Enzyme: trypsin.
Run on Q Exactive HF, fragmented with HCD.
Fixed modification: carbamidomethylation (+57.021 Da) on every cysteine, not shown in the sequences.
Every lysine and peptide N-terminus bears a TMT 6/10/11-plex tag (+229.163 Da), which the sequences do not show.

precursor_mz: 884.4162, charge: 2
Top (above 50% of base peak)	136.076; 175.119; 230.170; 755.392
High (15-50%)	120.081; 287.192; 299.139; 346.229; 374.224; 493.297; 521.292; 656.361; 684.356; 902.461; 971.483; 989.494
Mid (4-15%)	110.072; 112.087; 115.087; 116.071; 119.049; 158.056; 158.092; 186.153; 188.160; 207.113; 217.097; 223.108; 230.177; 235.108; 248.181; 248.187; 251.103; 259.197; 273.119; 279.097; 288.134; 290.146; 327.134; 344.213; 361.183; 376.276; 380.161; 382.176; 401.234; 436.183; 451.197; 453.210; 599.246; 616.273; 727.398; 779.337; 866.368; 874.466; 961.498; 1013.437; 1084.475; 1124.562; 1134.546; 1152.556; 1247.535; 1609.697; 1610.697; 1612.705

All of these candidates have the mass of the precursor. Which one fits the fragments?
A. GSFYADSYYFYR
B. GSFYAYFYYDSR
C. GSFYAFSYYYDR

Chosen: C (GSFYAFSYYYDR). b and y ions that find a matching peak: 9 for A, 9 for B and 17 for C.

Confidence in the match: secure
Matched peaks:
112.087 immonium R-NH3
120.081 immonium F
136.076 immonium Y
158.092 y1-NH3
175.119 y1
207.113 internal-SF-CO
217.097 internal-SF-H2O
223.108 internal-SY-CO
230.170 tag ion
235.108 internal-SF
251.103 internal-SY
259.197 a1
273.119 y2-NH3
279.097 internal-YD
287.192 b1
290.146 y2
299.139 internal-YY-CO
327.134 internal-YY
346.229 a2
374.224 b2
382.176 internal-FYA
436.183 y3-NH3
453.210 y3
493.297 a3
521.292 b3
599.246 y4-NH3
616.273 y4
656.361 a4
684.356 b4
727.398 a5
755.392 b5
779.337 y5
866.368 y6
874.466 a6
902.461 b6
961.498 a7
971.483 b7-H2O
989.494 b7
1013.437 y7
1084.475 y8
1124.562 a8
1134.546 b8-H2O
1152.556 b8
1247.535 y9